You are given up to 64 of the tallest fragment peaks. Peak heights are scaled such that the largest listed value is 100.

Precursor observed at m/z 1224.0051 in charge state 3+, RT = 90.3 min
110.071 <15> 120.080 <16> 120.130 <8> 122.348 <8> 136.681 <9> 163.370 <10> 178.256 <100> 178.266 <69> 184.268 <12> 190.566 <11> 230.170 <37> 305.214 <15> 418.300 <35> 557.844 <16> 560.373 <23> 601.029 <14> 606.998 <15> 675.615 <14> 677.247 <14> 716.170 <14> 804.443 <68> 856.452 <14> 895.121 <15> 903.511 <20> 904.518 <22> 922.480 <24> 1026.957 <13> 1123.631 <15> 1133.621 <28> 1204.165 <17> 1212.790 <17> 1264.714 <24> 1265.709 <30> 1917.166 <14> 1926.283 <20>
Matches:
#1 [TMTpro]-LAAEDVTFIGPDTHAIQAMGDK[TMTpro]IESK[TMTpro]	about even
Annotation: 110.071 immonium H; 120.080 immonium F; 305.214 whole tag; 418.300 b1; 560.373 b3; 804.443 b5; 903.511 b6; 904.518 b6 isotope; 1133.621 b8-H2O; 1212.790 y5; 1264.714 b9; 1265.709 b9 isotope

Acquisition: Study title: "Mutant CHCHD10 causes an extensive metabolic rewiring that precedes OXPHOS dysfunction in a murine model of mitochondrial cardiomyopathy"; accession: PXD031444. Species of origin: Mus musculus. Experimental condition: material: heart. The proteins had been digested by trypsin. Tandem mass spectra were obtained on Orbitrap Fusion Lumos by means of HCD fragmentation.